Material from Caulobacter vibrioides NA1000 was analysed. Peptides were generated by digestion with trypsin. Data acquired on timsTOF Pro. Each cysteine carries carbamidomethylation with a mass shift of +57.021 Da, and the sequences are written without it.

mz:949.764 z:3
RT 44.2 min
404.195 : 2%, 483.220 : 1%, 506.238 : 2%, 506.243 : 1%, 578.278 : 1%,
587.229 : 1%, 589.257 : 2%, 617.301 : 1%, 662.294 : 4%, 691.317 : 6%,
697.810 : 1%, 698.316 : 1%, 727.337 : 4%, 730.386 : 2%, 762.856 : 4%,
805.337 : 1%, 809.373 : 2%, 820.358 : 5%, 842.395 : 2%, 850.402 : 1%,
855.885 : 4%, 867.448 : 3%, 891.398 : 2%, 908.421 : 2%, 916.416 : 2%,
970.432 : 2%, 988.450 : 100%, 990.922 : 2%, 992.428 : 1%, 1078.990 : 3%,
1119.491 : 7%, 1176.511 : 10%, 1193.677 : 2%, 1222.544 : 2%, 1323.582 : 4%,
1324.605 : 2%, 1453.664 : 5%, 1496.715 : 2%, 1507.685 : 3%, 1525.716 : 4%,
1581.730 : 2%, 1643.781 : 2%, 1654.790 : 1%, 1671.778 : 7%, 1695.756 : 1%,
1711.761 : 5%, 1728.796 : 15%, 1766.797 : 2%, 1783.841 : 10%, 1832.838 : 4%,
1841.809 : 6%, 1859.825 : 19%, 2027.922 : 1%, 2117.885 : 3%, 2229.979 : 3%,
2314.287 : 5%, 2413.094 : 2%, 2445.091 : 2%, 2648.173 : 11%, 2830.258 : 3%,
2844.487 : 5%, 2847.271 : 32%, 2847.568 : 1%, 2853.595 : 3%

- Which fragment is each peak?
  404.20 [b4+]; 483.22 [internal-PAENA]; 506.24 [y4+]; 587.23 [internal-PMGWD]; 617.30 [b6+]; 662.29 [y12++]; 691.32 [y6+]; 697.81 [y13++]; 698.32 [y13++ isotope]; 727.34 [b13++]; 730.39 [b7+]; 762.86 [b14++]; 820.36 [y7+]; 855.89 [b16-H2O++]; 867.45 [b8+]; 891.40 [y8+]; 970.43 [y9-H2O+]; 988.45 [y9+]; 990.92 [y18++]; 1078.99 [b20++]; 1119.49 [y10+]; 1176.51 [y11+]; 1222.54 [y22++]; 1323.58 [y12+]; 1324.61 [y24++]; 1453.66 [b13+]; 1507.69 [b14-NH3+]; 1643.78 [a15+]; 1671.78 [b15+]; 1711.76 [b16-NH3+]; 1728.80 [b16+]; 1841.81 [b17-H2O+]; 1859.83 [b17+]; 2027.92 [b19+]; 2117.89 [y19+]; 2413.09 [b23+]; 2648.17 [y24+]; 2847.27 [p+]

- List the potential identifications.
  * AQGFNVLHPMGWDAFGMPAENAAMER - 99%

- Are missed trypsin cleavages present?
  None present.